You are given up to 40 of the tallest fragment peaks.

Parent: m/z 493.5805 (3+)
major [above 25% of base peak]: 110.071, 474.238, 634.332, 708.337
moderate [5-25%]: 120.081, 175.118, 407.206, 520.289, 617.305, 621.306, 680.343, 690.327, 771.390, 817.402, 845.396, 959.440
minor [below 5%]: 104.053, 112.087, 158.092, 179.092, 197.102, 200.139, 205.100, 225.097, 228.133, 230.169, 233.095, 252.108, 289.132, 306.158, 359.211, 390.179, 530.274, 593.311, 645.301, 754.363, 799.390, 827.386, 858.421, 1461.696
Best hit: [+229.1629]-EDFSHNITMR, almost certain, 99%
Formula: C60[13C]4H100N17[15N]O20S; Calculated monoisotopic mass: 1477.7187 Da; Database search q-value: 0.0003; Observed mass: 1477.720 Da; Order not shown by the fragments: none
Fragment ions: Imm-M 104.053; Imm-H 110.071; Imm-R-NH3 112.087; Imm-F 120.081; y1-NH3+ 158.092; y1+ 175.118; int(SH-CO) 197.102; int(NI-CO) 200.139; int(TM-CO) 205.100; int(SH) 225.097; int(NI) 228.133; tag ion 230.169; int(TM) 233.095; int(HN) 252.108; y2-NH3+ 289.132; y2+ 306.158; b1+ 359.211; y3-NH3+ 390.179; y3+ 407.206; b2+ 474.238; y4+ 520.289; a3+ 593.311; y5-NH3+ 617.305; b3+ 621.306; y5+ 634.332; a4+ 680.343; b4-H2O+ 690.327; b4+ 708.337; y6-NH3+ 754.363; y6+ 771.390; a5+ 817.402; b5-H2O+ 827.386; b5+ 845.396; y7+ 858.421; b6+ 959.440

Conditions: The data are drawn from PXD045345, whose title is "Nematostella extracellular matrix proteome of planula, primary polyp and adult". Sample: Nematostella vectensis. The sample was digested using trypsin. The instrument used was Q Exactive.